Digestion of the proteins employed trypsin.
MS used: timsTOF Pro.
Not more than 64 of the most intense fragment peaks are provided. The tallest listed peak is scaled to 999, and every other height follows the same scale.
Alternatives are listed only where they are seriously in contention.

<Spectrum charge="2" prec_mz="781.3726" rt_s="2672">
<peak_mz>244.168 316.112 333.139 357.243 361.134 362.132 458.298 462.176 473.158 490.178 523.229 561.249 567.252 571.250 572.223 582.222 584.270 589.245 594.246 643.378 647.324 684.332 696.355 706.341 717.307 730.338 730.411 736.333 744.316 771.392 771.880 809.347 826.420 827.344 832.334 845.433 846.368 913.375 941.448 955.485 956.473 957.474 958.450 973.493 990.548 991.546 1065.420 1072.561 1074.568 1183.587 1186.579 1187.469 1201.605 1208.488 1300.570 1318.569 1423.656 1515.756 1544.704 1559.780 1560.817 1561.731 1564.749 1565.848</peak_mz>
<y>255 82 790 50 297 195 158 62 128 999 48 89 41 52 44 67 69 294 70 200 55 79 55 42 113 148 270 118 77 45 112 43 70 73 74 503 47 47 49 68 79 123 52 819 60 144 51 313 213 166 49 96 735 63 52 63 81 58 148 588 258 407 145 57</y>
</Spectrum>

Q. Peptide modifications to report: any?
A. Yes - propionamide on C1.

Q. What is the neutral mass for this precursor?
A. With 1.00728 as the proton mass, (m/z − 1.00728) × 2 = 1560.731 Da.

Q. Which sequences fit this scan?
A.
1) C[+71.0371]WEVQDSGQTIPK	0.99

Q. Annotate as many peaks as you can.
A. 490.18 b3; 973.49 y9; 333.14 a2; 1201.61 y11; 845.43 y8; 1561.73 prec; 1072.56 y10; 361.13 b2; 589.25 b4; 730.41 y7; 244.17 y2; 643.38 y6; 1183.59 y11-H2O; 458.30 y4; 717.31 b5; 1187.47 b10-H2O; 561.25 a4; 956.47 y9-NH3; 832.33 b6; 955.49 y9-H2O; 1318.57 b11; 462.18 a3; 1300.57 b11-H2O; 357.24 y3

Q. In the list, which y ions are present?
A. y2, y3, y4, y6, y7, y8, y9, y10 and y11.

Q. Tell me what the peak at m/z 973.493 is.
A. At m/z 973.493: y9, corresponding to the last 9 residues (QDSGQTIPK), charge 1+.

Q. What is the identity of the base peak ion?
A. Ion: b3. m/z: 490.178. Corresponds to the first 3 residues (CWE), charge 1+.